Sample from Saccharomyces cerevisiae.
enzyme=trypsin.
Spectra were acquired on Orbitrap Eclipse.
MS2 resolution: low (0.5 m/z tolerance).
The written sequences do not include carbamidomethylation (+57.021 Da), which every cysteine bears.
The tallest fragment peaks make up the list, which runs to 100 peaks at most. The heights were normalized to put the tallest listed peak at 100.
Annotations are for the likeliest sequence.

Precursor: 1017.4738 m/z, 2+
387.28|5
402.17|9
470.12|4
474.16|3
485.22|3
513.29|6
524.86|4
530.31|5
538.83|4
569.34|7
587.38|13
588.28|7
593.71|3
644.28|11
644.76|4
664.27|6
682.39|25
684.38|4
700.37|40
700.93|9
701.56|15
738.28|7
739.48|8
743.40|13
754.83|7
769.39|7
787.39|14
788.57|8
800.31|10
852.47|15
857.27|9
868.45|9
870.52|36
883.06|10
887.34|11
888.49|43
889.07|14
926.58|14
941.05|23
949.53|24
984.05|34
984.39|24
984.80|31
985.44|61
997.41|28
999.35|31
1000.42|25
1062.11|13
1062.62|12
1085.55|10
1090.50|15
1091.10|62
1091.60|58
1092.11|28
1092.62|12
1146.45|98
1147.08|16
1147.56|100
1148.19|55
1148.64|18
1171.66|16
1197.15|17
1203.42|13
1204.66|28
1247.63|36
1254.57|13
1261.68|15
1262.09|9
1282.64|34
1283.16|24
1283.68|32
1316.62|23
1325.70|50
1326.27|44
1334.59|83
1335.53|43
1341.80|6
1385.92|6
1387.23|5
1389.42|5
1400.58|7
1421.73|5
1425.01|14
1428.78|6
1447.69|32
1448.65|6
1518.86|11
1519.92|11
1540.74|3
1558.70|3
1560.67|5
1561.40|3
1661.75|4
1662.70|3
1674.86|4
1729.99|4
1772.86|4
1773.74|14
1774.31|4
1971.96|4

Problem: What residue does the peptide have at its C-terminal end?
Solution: It is leucine or isoleucine (L/I).

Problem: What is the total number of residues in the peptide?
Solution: It has 20 residues.

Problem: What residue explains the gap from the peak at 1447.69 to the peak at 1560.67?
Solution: The distance between the peaks is 112.98, which fits the residue mass of leucine or isoleucine (L/I), 113.08.

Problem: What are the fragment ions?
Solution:
  1146.45 y11
  1247.63 y12 +T
  1334.59 y13 +S
  1447.69 y14 +I
  1560.67 y15 +L
  1661.75 y16 +T
  474.16 b5
  587.38 b6 +L
  700.37 b7 +I
  787.39 b8 +S
  888.49 b9 +T
  985.44 b10 +P
  1316.62 b13 +SED
  1674.86 b17
  1773.74 b18 +V
  569.34 b6-18
  682.39 b7-18
  769.39 b8-18
  870.52 b9-18
  588.28 b6 13C
  788.57 b8 13C
  1335.53 y13 13C
  1448.65 y14 13C
  1662.70 y16 13C

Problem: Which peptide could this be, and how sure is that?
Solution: GDTVTLISTPSEDDDGAVEI
Assignment confidence: 99%